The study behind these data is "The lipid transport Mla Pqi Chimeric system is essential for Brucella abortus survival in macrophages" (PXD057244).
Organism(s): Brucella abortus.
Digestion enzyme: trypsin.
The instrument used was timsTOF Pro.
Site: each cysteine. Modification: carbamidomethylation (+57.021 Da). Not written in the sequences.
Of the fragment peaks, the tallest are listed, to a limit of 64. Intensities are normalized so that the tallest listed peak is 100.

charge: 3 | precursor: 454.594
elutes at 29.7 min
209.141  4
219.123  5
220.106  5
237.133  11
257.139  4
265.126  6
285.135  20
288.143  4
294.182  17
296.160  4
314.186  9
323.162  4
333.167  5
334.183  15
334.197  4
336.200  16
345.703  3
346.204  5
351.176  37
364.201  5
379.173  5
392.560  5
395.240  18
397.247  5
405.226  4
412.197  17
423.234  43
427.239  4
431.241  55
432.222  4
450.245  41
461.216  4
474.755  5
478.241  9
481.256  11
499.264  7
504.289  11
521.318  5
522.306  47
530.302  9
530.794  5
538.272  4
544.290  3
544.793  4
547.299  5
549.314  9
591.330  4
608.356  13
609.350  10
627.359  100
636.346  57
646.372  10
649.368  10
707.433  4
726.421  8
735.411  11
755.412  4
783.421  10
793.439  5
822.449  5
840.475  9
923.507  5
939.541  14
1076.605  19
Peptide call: SVVHVNVPVHFK
Conf.: 0.99
Calculated monoisotopic mass: 1360.7616 Da | Backbone bonds with an ion: 9 of 11 | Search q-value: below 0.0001 | Organism: Brucella abortus | Neutral mass: 1360.760 Da | Order not fixed by the main ion series: S1-V2, F11-K12
Assignments: 209.141 int(VH-CO); 237.133 int(VH); 257.139 y4-NH3++; 285.135 int(HF); 294.182 y2+; 314.186 y5++; 336.200 int(VVH); 351.176 int(HVN); 392.560 y10+++; 395.240 a4+; 405.226 b4-H2O+; 423.234 b4+; 431.241 y3+; 450.245 int(VHVN); 481.256 int(PVHF); 504.289 b5-H2O+; 522.306 b5+; 530.302 y4+; 608.356 a6+; 627.359 y5+; 636.346 b6+; 726.421 y6+; 735.411 b7+; 840.475 y7+; 939.541 y8+; 1076.605 y9+